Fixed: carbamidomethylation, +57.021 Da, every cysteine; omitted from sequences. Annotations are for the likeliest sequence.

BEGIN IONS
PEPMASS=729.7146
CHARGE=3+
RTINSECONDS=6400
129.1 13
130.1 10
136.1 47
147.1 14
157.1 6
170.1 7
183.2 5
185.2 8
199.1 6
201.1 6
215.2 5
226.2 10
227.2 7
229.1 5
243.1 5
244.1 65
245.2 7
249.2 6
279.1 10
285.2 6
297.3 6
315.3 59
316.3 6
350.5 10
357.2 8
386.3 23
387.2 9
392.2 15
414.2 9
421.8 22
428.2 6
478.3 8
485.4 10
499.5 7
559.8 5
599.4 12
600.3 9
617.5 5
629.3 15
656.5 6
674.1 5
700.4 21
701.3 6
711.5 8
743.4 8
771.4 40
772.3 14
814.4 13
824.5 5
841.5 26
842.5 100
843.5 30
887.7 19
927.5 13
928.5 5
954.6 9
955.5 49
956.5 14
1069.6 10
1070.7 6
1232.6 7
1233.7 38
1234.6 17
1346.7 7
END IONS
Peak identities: 129.1 a1 or y1-H2O; 136.1 imm(Y); 147.1 y1; 226.2 y2-H2O; 243.1 y5(2+); 244.1 y2 or a2; 297.3 y3-H2O; 315.3 y3; 386.3 b7(2+); 414.2 y4; 485.4 y5; 559.8 b10(2+); 599.4 y6; 617.5 b11(2+); 629.3 b5; 700.4 b6; 701.3 b6 iso1; 711.5 y7-NH3; 743.4 a7; 771.4 b7; 772.3 b7 iso1; 814.4 a8; 841.5 y8; 842.5 b8; 843.5 b8 iso1; 887.7 b16(2+); 927.5 a9; 954.6 y9; 955.5 b9; 956.5 b9 iso1; 1069.6 y10; 1070.7 y10 iso1; 1232.6 y11; 1233.7 b11; 1234.6 b11 iso1; 1346.7 b12
Hits:
#1 RDDLEAAALYDLLENAVAPK [firm]
Modifications: none; Molecular formula: C96H155N25O33; Theoretical neutral mass: 2186.1219 Da; Precursor mass error: +0.0 ppm; Explained intensity: 78%; Bonds covered: 13 of 19; From protein: glycogen phosphorylase (MSMEG_4915, A0R1Y2); Neutral mass: 2186.122 Da; Stretches of unproven order: R1-E5, L13-E14, A18-P19

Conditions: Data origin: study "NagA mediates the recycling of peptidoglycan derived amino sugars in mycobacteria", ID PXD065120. Species of origin: Mycolicibacterium smegmatis. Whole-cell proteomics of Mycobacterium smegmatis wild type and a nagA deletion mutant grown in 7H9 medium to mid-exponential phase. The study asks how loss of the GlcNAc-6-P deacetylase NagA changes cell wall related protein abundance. Sample conditions: material: whole cells; medium: Middlebrook 7H9; time: mid-exponential phase (OD600 0.8); genotype: wild type. The protein sample was treated with trypsin for digestion. Instrument for these spectra: Orbitrap Fusion. Fragment masses are of low resolution, good to about 0.5 m/z.